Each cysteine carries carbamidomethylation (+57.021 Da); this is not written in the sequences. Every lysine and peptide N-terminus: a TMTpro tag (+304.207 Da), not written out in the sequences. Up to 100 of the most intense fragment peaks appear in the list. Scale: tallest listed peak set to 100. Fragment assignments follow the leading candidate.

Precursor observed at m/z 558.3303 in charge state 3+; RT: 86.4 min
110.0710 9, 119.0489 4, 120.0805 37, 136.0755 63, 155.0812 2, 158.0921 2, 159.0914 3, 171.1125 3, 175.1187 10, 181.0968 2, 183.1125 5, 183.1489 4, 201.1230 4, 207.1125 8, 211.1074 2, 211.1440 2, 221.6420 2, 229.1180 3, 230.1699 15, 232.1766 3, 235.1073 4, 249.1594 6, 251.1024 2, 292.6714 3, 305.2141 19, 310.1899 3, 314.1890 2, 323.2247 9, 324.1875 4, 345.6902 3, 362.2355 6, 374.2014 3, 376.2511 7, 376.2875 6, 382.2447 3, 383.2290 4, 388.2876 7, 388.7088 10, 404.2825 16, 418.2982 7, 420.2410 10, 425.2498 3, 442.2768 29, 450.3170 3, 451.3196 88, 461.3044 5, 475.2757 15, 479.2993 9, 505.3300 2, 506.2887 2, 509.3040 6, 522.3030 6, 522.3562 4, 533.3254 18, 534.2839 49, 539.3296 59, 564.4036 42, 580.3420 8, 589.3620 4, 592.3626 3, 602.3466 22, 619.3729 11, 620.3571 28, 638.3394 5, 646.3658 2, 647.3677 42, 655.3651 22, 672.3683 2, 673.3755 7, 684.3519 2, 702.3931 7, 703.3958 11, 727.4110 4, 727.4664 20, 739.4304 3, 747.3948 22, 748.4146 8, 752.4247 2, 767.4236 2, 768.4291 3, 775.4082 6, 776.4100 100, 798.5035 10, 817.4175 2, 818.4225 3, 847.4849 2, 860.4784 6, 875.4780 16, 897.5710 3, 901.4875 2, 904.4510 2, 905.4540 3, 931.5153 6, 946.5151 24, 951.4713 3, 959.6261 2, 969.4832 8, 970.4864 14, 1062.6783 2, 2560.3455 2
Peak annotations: y1 +K (451.3196); y2 +L (564.4036); y3 +Y (727.4664); y4 +A (798.5035); y5 +V (897.5710); b1 +D (420.2410); b2 +N (534.2839); b3 +I (647.3677); b4 +E (776.4100); b5 +V (875.4780); b6 +A (946.5151); a2 (506.2887); a3 (619.3729); a4 (748.4146); a5 (847.4849); int VA (171.1125); int EV-CO (201.1230); int AY-CO (207.1125); int EV-H2O (211.1074); int EV (229.1180); int AY (235.1073); imm Y (136.0755); whole tag (305.2141)
Possible sequences:
#1 DNIEVAYLK [99%]
Calculated mass: 1671.9693 Da
Error: -0.1 ppm
Matched intensity: 48%
Bonds covered: 8 of 8
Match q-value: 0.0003
From protein: Insulin-degrading enzyme (Ide, Q9JHR7)
Residues: 921-929
Order not fixed by the main ion series: none

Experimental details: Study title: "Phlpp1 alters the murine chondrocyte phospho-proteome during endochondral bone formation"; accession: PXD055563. Organism: Mus musculus. Conditions of this sample: material: chondrocytes; extract: total protein (unenriched); fraction: 02. enzyme=trypsin. Instrument used: Orbitrap Fusion Lumos.